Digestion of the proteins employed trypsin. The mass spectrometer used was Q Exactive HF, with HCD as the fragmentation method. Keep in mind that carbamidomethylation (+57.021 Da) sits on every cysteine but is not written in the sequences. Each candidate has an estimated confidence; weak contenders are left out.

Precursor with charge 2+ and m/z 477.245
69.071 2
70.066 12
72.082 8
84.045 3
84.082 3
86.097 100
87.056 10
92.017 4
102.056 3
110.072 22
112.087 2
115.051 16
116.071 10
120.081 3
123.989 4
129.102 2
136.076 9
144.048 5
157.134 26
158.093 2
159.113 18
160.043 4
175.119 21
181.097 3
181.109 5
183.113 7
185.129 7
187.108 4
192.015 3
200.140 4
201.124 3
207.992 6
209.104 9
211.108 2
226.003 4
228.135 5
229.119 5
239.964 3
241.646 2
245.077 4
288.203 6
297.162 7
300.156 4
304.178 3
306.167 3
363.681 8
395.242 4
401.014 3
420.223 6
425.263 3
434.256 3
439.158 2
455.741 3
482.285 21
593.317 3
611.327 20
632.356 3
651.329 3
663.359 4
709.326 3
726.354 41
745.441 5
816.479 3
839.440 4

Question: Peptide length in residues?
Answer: Residue count: 8.

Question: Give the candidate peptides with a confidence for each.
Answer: [Carbamyl]-AIDEGHLR
Confidence: good, 85%

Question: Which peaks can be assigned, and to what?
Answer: y1 = 175.119; y2 = 288.203; y3 = 425.263; y4 = 482.285; y4++ = 241.646; y5 = 611.327; y5++ = 306.167; y6 = 726.354; y6++ = 363.681; y7 = 839.440; y7++ = 420.223; b1 = 115.051; b2 = 228.135; y1-NH3 = 158.093; y5-H2O = 593.317; y5-H2O++ = 297.162; y6-NH3 = 709.326; a1 = 87.056; a2 = 200.140; ID-CO internal = 201.124; ID internal = 229.119; DE internal = 245.077; DEGH internal = 439.158; imm E-H2O = 84.045; imm L/I = 86.097; imm E = 102.056; imm H = 110.072; imm R-NH3 = 112.087

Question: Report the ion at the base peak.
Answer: The ion observed at m/z 86.097 is imm L/I. It represents the immonium ion of leucine or isoleucine.

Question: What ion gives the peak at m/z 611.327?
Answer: Peak m/z 611.327 -> y5: the last 5 residues (EGHLR), charge 1+.

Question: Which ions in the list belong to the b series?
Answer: b1 and b2.